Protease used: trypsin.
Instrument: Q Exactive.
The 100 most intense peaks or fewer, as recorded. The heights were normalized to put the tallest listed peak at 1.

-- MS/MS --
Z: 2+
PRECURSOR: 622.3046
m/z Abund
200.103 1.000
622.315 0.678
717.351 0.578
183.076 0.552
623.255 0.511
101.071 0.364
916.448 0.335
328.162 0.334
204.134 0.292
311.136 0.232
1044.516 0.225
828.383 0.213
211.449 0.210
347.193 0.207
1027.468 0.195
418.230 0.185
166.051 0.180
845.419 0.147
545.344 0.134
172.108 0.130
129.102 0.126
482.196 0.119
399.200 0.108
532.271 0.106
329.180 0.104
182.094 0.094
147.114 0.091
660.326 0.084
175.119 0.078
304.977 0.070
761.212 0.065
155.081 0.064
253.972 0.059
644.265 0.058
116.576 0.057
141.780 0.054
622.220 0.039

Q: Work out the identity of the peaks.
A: 101.07 -> immonium Q; 129.10 -> y1-H2O+; 147.11 -> y1+; 172.11 -> a2+; 182.09 -> b2-H2O+; 183.08 -> b2-NH3+; 200.10 -> b2+; 204.13 -> y2+; 311.14 -> b3-NH3+; 328.16 -> b3+; 329.18 -> y3-H2O+; 347.19 -> y3+; 399.20 -> b4+; 418.23 -> y4+; 532.27 -> y5+; 660.33 -> y7+; 717.35 -> y8+; 828.38 -> y9-NH3+; 845.42 -> y9+; 916.45 -> y10+; 1027.47 -> y11-NH3+; 1044.52 -> y11+

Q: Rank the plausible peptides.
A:
* AQQAQGGANAE[+14.0157]GK [0.90]

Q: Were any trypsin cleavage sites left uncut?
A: No missed sites.

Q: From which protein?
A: Chaperone protein DnaK (dnaK, P17820), residues 579 to 591.

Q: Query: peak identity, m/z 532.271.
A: It is y5+ at m/z 532.271: the last 5 residues (NAEGK), charge 1+.